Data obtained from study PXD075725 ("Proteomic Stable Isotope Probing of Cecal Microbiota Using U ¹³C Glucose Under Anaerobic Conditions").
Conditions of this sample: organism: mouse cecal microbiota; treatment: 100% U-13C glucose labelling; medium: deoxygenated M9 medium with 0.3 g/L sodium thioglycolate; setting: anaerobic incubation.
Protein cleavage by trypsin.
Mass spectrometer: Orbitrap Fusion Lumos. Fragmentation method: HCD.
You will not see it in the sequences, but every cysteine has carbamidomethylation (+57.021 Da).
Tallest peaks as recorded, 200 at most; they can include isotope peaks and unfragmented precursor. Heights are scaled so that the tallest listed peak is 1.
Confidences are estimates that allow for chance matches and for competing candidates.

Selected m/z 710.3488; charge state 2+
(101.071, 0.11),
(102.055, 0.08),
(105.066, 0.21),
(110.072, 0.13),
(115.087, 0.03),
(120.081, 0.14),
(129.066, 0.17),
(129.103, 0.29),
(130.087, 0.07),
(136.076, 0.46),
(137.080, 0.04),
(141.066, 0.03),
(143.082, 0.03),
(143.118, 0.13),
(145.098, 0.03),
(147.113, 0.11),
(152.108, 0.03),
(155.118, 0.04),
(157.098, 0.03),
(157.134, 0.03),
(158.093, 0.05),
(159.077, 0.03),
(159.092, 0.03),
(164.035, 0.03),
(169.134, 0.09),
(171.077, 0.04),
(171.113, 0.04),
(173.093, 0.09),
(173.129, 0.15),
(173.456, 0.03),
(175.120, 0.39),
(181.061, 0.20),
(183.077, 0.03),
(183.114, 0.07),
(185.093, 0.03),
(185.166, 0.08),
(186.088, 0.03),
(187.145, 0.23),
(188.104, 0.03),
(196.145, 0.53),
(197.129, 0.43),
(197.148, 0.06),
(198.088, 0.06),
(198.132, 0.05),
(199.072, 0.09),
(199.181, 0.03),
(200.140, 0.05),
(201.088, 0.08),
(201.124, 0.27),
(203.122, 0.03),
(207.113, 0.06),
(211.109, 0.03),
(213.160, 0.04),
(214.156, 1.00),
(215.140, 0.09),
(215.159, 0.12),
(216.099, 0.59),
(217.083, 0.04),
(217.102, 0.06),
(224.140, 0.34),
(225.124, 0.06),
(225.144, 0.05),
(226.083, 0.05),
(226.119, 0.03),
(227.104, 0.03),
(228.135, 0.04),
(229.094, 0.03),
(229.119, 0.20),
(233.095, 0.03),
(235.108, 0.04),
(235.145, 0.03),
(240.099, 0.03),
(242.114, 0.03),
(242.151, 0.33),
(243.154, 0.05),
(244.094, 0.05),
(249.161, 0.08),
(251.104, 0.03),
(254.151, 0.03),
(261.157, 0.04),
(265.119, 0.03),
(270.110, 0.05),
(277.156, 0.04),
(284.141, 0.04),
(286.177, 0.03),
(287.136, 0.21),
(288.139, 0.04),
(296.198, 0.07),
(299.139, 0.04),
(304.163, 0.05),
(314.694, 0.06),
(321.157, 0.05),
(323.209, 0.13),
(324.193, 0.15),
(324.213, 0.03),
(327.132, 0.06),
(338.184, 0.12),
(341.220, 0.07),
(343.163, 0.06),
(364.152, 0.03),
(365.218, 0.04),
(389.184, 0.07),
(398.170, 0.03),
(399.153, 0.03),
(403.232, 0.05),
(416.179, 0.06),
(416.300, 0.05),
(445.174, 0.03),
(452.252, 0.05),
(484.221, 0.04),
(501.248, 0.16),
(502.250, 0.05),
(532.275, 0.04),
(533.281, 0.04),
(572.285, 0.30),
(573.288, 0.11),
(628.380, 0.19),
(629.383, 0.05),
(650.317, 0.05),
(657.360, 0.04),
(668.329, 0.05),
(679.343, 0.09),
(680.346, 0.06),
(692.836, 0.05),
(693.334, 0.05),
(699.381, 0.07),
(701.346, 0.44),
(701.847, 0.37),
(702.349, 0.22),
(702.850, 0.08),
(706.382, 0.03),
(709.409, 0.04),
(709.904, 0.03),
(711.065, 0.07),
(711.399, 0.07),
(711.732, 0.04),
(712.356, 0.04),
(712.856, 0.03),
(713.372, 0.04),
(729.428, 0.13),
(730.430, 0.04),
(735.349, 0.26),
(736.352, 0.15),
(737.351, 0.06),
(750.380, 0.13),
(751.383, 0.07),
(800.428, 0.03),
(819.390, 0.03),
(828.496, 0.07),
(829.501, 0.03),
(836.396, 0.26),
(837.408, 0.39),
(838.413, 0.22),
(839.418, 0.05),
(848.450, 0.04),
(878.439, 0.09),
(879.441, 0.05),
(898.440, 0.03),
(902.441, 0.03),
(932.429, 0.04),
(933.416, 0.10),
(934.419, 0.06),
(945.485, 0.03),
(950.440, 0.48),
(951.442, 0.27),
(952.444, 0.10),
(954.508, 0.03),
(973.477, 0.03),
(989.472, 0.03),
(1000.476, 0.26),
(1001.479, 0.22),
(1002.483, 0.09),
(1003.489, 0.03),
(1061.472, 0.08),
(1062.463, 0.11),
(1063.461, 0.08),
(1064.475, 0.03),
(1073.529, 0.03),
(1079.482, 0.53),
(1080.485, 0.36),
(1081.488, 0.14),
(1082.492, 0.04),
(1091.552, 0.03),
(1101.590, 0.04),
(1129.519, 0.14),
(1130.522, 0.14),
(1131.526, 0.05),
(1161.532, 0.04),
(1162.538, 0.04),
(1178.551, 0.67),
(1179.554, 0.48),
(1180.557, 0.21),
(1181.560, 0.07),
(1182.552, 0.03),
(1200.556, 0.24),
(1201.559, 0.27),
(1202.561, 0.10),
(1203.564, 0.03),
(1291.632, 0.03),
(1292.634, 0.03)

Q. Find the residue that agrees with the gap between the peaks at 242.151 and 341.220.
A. Gap: 99.069 | Match: valine (V) | Residue mass: 99.068

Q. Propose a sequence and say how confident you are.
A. {"QIVENTYAYYR": "99%"}

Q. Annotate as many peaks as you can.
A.
a2: 214.16
y9: 1178.55
int NT: 216.10
y8: 1079.48
y7: 950.44
y9 13C: 1179.55
imm Y: 136.08
precursor-H2O++: 701.35
y1: 175.12
precursor-H2O++ 13C: 701.85
y8 13C: 1080.49
b2-H2O: 224.14
b2: 242.15
y4: 572.29
y7 13C: 951.44
int VE-CO: 201.12
y5: 735.35
y6: 836.40
precursor-H2O++ 13C2: 702.35
y9 13C2: 1180.56
int VE: 229.12
y3: 501.25
y5 13C: 736.35
b3-NH3: 324.19
y8 13C2: 1081.49
b3-H2O: 323.21
y2: 338.18
a2 13C: 215.16
y4 13C: 573.29
y8-NH3: 1062.46
a1: 101.07
y7-NH3: 933.42
y7 13C2: 952.44
y8-H2O: 1061.47
int IV-CO: 185.17
imm E: 102.06
precursor-H2O++ 13C3: 702.85
y8-NH3 13C: 1063.46
b3: 341.22
y9 13C3: 1181.56
int NT 13C: 217.10
b2-NH3: 225.12
int YA-CO: 207.11
int VEN: 343.16
int NT-H2O: 198.09
y7-NH3 13C: 934.42
y5 13C2: 737.35
y2-NH3: 321.16
b4-H2O: 452.25
b6-NH3: 668.33
y3 13C: 502.25
b2-H2O 13C: 225.14
y1-NH3: 158.09
int EN-H2O: 226.08
int EN: 244.09
b2 13C: 243.15
y8 13C3: 1082.49
imm Y 13C: 137.08
y9-NH3: 1161.53
y9-NH3 13C: 1162.54
int YA: 235.11
y3-NH3: 484.22
int IV: 213.16
y7-H2O: 932.43
int NT-CO: 188.10
int YAY: 398.17
b3-H2O 13C: 324.21
y10: 1291.63
int VE-H2O: 211.11
int TY: 265.12
y10 13C: 1292.63
Looks chimeric with: TINNVGTSWSVGGK (2+), giving y1 147.11, b2 215.14, y3 261.16, y9 878.44, b9 973.48, y11 1091.55